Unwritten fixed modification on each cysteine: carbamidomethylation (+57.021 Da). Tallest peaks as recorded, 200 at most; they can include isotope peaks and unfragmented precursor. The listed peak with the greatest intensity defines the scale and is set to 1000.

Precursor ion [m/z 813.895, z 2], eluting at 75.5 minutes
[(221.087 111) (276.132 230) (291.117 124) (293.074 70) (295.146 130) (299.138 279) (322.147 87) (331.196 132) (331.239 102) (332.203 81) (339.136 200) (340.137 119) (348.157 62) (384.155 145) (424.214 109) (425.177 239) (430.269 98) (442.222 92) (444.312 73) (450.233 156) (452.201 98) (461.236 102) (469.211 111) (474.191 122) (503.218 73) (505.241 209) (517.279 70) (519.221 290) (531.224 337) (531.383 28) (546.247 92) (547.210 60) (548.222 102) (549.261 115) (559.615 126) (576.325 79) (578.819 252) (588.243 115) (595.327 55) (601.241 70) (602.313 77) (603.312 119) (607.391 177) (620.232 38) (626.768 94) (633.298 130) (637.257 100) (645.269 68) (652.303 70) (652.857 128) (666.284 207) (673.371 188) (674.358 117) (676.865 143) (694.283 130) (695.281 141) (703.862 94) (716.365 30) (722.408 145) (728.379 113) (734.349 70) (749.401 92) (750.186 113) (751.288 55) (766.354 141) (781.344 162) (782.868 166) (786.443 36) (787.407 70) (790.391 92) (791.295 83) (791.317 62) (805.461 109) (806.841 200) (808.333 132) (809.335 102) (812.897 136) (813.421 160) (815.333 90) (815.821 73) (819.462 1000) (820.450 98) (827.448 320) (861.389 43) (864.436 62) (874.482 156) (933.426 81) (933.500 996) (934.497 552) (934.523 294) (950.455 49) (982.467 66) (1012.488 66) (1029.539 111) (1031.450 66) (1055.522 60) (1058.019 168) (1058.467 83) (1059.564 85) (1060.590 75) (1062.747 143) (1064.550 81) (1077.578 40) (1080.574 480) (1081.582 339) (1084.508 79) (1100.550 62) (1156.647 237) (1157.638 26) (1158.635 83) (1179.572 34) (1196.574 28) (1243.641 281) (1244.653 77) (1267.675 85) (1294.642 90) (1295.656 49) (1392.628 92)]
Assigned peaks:
y3 331.239
y4 444.312
y5 607.391
y6 722.408
y7 819.462
y8 933.500
y9 1080.574
y10 1243.641
y11^2+ 703.862
b3 384.155
b4 547.210
b5 694.283
b6 808.333
b6-NH3 791.295
b11-NH3 1392.628
a4 519.221
internal-YYFN 588.243
b6 M+1 809.335
y8 M+1 934.497
y9 M+1 1081.582
y10 M+1 1244.653
What it could be:
1. GYYYFNPDYILAK | very high
Modifications: none
Formula: C81H107N15O21
Cleavages seen: 9 of 12
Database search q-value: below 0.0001
Source protein: Outer membrane protein assembly factor BamA (SAMN05444388_11393, A0A1M5UC54)
Location: 215-227
Taxon: Flavobacterium johnsoniae
Measured neutral mass: 1625.775 Da
Stretches of unproven order: G1-Y2, L11-K13
Probably co-isolated: YGTFPSVSLGWVPSK (2+, m/z 812.92): y3 331.196, y4 430.269, b4 469.211, y6 673.371, b12 1294.642

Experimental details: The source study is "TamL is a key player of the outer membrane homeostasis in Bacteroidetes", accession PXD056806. The sample is from Flavobacterium johnsoniae. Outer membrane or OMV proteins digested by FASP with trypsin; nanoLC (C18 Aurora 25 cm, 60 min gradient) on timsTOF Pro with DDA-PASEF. Conditions of this sample: medium: CYE medium. Digestion enzyme: trypsin. Analysis was carried out on timsTOF Pro.